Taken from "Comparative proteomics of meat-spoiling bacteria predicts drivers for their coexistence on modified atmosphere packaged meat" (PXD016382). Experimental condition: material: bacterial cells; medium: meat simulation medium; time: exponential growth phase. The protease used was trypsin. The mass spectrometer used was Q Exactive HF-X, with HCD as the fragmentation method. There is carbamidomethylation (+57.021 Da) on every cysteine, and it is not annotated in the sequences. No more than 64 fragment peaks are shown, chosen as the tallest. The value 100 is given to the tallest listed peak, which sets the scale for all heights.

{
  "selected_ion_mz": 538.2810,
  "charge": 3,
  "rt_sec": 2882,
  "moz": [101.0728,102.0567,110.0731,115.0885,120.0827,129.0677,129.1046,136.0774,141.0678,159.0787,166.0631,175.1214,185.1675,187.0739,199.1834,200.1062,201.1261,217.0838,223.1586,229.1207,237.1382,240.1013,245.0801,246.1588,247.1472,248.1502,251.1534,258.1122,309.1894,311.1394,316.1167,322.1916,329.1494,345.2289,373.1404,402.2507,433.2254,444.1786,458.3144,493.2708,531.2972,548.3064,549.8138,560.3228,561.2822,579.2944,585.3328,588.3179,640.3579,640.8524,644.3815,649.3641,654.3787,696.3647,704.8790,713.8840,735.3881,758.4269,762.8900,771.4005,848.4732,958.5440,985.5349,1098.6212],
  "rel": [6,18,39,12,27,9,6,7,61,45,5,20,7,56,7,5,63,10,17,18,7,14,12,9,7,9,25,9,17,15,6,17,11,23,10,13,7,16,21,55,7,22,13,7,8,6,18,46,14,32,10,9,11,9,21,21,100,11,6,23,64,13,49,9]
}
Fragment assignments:
imm. Q	101.0728
imm. E	102.0567
imm. H	110.0731
imm. F	120.0827
a2	159.0787
y1	175.1214
b2	187.0739
QA internal	200.1062
DE-CO internal	217.0838
IH-CO internal	223.1586
EQ-H2O internal	240.1013
DE internal	245.0801
IH internal	251.1534
EQ internal	258.1122
EQA-H2O internal	311.1394
b3	316.1167
AIH internal	322.1916
EQA internal	329.1494
DEQ internal	373.1404
y3	402.2507
b4	444.1786
y8++	493.2708
y4	531.2972
y9++	549.8138
y10++	585.3328
y5	588.3179
y11-H2O++	640.3579
y11-NH3++	640.8524
y11++	649.3641
y12-H2O++	704.8790
y12++	713.8840
y6	735.3881
y13-NH3++	762.8900
y13++	771.4005
y7	848.4732
y8	985.5349
y9	1098.6212
Best candidate: ADEQAIHIFGENLR
Reliability: confident, 99%
Modifications: none
Elemental formula: C70H109N21O23
Mass error: +12.8 ppm
Backbone bonds with an ion: 12 of 13
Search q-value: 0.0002